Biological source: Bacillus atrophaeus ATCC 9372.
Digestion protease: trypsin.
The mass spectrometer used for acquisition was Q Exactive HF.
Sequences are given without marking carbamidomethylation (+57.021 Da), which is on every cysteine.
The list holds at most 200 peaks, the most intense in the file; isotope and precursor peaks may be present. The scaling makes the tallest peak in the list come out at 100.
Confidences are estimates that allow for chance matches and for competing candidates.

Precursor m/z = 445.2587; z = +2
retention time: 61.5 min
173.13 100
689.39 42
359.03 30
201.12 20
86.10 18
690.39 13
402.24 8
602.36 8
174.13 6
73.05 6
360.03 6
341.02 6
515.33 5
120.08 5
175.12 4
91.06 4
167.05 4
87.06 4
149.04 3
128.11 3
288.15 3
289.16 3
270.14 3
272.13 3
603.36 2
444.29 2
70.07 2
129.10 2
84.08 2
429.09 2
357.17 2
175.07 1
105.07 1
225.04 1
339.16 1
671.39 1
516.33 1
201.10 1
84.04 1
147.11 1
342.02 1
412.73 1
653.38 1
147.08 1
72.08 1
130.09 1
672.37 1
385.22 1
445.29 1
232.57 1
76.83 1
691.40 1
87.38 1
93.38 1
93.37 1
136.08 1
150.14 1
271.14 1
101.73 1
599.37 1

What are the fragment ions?
a2 at 173.13, y6 at 689.39, b2 at 201.12, imm. L/I at 86.10, y6 iso1 at 690.39, y3 at 402.24, y5 at 602.36, a2 iso1 at 174.13, y4 at 515.33, y1 at 175.12, imm. N at 87.06, b3 at 288.15, b3-H2O at 270.14, y2-NH3 at 272.13, y5 iso1 at 603.36, b4-H2O at 357.17, int. SS at 175.07, y6-H2O at 671.39, y4 iso1 at 516.33, int. SS-CO at 147.08, y6-NH3 at 672.37, y3-NH3 at 385.22, y6 iso2 at 691.40, b3-H2O iso1 at 271.14

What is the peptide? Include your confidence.
SISSLINR (99%)

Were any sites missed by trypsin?
None.